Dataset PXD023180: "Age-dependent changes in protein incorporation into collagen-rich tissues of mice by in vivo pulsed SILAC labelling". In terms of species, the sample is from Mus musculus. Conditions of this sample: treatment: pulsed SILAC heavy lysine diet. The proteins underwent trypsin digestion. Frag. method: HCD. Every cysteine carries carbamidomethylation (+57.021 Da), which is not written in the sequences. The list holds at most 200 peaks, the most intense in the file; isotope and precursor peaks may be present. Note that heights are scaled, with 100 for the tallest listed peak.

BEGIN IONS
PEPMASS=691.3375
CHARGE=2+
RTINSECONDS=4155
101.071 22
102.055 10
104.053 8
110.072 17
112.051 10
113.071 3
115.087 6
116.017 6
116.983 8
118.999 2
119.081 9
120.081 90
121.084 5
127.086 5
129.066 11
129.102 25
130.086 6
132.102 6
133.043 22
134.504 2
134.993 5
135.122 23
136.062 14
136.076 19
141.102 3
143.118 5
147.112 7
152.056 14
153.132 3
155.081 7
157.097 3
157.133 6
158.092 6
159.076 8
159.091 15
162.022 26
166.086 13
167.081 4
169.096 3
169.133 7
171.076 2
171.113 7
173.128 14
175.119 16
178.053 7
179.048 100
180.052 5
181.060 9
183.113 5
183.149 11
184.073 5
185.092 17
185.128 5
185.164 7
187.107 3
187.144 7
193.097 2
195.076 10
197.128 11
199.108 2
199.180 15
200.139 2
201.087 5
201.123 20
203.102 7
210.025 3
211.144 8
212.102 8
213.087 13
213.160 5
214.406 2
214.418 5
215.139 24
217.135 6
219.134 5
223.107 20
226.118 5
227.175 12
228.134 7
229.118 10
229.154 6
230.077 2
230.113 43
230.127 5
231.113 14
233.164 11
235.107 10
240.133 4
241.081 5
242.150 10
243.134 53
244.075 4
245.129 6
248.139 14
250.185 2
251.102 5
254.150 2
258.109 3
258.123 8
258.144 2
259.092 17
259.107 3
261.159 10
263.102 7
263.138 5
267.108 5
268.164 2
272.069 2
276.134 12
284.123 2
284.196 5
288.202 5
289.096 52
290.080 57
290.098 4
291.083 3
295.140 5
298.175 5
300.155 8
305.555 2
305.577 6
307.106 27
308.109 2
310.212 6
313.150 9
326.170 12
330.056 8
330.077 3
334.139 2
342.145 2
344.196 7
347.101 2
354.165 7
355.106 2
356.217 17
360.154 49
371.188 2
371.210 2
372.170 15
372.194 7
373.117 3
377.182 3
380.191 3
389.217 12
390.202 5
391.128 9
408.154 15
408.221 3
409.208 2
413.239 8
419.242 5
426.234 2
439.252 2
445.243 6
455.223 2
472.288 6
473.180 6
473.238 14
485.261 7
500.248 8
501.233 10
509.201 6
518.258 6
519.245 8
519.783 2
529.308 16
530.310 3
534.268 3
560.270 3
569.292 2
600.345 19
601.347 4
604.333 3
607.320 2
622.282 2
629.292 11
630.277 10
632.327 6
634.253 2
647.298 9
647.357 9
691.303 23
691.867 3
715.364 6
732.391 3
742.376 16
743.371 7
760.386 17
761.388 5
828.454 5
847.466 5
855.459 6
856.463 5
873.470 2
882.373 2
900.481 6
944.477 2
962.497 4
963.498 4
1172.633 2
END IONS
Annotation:
179.048  y1 +C
307.106  y2 +Q
408.154  y3 +T
509.201  y4 +T
622.282  y5 +L
276.134  b2 +QF
389.217  b3 +L
518.258  b4 +E
647.298  b5 +E
760.386  b6 +L
873.470  b7 +L
289.096  y2-H2O
290.080  y2-NH3
391.128  y3-NH3
258.123  b2-H2O
259.107  b2-NH3
371.210  b3-H2O
372.194  b3-NH3
500.248  b4-H2O
501.233  b4-NH3
629.292  b5-H2O
630.277  b5-NH3
742.376  b6-H2O
855.459  b7-H2O
101.071  a1
248.139  a2
732.391  a6
356.217  ELL internal
390.202  FLE internal
485.261  LEEL internal
519.245  FLEE internal
102.055  immonium E
120.081  immonium F
133.043  immonium C(cam)
121.084  immonium F M+1
180.052  y1 M+1
290.098  y2-H2O M+1
291.083  y2-NH3 M+1
308.109  y2 M+1
761.388  b6 M+1
856.463  b7-H2O M+1
Possible sequences:
- QFLEELLTTQC	very high
Modified residues: only the fixed ones
Calculated mass: 1380.6595 Da
Precursor error: +0.7 ppm
Matched intensity: 34%
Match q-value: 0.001
Observed mass: 1380.660 Da
Cleavage: one end was not made by the enzyme